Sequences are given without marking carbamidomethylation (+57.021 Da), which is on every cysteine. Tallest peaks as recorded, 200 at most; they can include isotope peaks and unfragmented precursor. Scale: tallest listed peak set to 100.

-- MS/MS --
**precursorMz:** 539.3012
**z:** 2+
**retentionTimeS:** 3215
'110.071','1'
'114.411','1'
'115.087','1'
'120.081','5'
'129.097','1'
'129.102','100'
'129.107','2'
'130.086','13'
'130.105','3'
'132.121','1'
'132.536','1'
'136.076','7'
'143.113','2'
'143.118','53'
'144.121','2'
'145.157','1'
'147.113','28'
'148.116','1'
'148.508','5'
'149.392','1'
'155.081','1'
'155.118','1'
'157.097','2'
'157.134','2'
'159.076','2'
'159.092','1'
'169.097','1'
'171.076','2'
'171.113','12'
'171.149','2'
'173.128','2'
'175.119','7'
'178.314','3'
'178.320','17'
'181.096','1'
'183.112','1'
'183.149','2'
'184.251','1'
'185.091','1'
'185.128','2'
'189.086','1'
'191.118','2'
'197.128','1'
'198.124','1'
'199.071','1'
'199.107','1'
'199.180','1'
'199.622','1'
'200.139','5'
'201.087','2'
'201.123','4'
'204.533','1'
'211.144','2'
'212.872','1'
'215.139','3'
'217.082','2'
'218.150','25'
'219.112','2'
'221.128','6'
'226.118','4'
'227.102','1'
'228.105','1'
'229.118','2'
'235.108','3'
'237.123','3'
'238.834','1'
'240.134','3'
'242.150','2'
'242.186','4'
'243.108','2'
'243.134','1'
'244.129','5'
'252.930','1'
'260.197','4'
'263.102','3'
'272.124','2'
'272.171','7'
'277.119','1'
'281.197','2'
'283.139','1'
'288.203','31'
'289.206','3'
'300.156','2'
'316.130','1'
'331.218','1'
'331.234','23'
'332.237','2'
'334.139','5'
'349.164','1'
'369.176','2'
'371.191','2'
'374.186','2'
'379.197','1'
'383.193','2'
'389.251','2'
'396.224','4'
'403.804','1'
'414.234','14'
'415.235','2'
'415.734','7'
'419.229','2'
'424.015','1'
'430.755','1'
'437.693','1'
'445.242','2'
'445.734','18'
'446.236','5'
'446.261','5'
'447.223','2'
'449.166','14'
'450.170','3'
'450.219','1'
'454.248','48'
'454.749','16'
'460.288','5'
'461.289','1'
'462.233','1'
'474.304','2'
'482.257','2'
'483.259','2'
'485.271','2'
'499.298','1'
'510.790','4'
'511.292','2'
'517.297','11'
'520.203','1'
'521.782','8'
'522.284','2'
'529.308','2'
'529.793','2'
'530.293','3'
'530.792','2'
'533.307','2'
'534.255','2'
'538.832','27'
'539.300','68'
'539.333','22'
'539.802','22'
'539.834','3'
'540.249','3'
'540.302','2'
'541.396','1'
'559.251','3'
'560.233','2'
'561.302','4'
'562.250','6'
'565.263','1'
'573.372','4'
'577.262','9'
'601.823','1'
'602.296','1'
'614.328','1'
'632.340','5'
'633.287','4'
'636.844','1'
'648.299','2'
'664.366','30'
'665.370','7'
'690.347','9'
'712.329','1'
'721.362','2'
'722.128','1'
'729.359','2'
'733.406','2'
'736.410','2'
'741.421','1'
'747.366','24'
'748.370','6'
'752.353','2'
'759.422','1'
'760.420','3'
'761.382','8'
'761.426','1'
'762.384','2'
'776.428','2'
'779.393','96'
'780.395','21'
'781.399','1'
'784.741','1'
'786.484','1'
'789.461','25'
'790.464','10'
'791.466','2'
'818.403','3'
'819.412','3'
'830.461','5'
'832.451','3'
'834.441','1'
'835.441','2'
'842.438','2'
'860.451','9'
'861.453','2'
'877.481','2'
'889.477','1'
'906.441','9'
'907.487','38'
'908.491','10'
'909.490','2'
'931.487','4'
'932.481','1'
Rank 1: GLKDFADIAK
Chance of being right: 99%
PTMs: none
Theoretical neutral mass: 1076.5866 Da
Bond coverage: 9 of 9
Stretches of unproven order: none
Marked peaks: F immonium at 120.08 | y1-H2O at 129.10 | y1-NH3 at 130.09 | y1-H2O isotope at 130.11 | a2 at 143.12 | a2 isotope at 144.12 | y1 at 147.11 | y1 isotope at 148.12 | int. IA-CO at 157.13 | b2 at 171.11 | int. IA at 185.13 | int. FA-CO at 191.12 | y2-H2O at 200.14 | y2-NH3 at 201.12 | y2 at 218.15 | int. FA at 219.11 | int. DI at 229.12 | int. DF-CO at 235.11 | int. LK at 242.19 | int. KD at 244.13 | int. DF at 263.10 | b3-H2O at 281.20 | int. ADI at 300.16 | y3 at 331.23 | y3 isotope at 332.24 | int. DFA at 334.14 | int. ADIA at 371.19 | b7²⁺ at 374.19 | b4-H2O at 396.22 | b4 at 414.23 | b4 isotope at 415.24 | y8-H2O²⁺ at 445.24 | y8-NH3²⁺ at 445.73 | y8-NH3²⁺ isotope at 446.24 | y4 at 446.26 | int. FADI at 447.22 | int. DFAD at 449.17 | int. DFAD isotope at 450.17 | y8²⁺ at 454.25 | y8²⁺ isotope at 454.75 | int. KDFA at 462.23 | y9²⁺ at 510.79 | y9²⁺ isotope at 511.29 | y5 at 517.30 | p-H2O²⁺ at 530.29 | p-H2O²⁺ isotope at 530.79 | a5 at 533.31 | p²⁺ at 539.30 | p²⁺ isotope at 539.80 | p²⁺ 2nd isotope at 540.30 | b5 at 561.30 | b6-H2O at 614.33 | b6 at 632.34 | y6 at 664.37 | y6 isotope at 665.37 | b7-H2O at 729.36 | b7 at 747.37 | b7 isotope at 748.37 | y7-H2O at 761.38 | y7-H2O isotope at 762.38 | y7 at 779.39 | y7 isotope at 780.40 | y7 2nd isotope at 781.40 | a8 at 832.45 | b8-H2O at 842.44 | b8 at 860.45 | b8 isotope at 861.45 | y8-H2O at 889.48 | y8 at 907.49 | y8 isotope at 908.49 | y8 2nd isotope at 909.49 | b9 at 931.49

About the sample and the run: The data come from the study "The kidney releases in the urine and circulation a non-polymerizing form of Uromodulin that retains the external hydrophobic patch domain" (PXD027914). Protease: trypsin. Fragmentation method: HCD.